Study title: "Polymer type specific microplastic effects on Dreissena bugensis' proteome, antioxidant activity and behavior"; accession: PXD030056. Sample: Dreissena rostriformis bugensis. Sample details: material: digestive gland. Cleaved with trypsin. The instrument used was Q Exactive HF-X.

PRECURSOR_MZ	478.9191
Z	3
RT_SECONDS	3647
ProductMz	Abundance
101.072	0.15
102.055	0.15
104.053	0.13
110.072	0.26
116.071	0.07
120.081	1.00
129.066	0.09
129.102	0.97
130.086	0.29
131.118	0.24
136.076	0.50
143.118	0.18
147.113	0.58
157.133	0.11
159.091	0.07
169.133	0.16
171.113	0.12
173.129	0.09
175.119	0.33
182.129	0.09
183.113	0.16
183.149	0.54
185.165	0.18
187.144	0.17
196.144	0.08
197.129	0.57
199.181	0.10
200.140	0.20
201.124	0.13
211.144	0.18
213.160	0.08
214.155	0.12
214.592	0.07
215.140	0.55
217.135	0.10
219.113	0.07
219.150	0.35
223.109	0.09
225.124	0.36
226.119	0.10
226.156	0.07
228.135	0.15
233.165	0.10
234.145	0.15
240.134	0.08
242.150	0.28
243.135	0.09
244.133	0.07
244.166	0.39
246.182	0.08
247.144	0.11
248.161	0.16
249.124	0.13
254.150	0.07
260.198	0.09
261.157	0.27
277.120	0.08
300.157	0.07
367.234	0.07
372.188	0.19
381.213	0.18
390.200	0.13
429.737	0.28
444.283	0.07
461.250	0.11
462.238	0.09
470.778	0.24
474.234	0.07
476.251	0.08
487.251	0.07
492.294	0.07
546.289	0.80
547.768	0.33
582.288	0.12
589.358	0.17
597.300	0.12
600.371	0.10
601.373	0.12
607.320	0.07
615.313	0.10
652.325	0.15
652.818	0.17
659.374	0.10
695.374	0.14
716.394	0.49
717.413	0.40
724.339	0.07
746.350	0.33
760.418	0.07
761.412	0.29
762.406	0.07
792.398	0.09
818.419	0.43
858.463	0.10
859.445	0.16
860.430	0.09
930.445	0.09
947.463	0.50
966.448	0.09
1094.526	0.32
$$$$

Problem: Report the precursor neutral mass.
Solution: Taking the proton mass 1.00728 off the m/z and then multiplying by 3 gives 1433.735 Da.

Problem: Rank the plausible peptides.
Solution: IQVFEGERPMTK (99%)

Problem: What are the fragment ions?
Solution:
Imm-F 120.081
y1-H2O 129.102
y1 147.113
y8 947.463
y7 818.419
b2-NH3 225.124
y9 2+ 547.768
y9 1094.526
y1-NH3 130.086
b2 242.150
y11-NH3 2+ 652.818
y2 248.161
y11-H2O 2+ 652.325
Imm-Q 101.072
Imm-E 102.055
Imm-M 104.053
y10 2+ 597.300
a2 214.155
y8-NH3 930.445
y4 476.251
y2-NH3 2+ 116.071
y8 2+ 474.234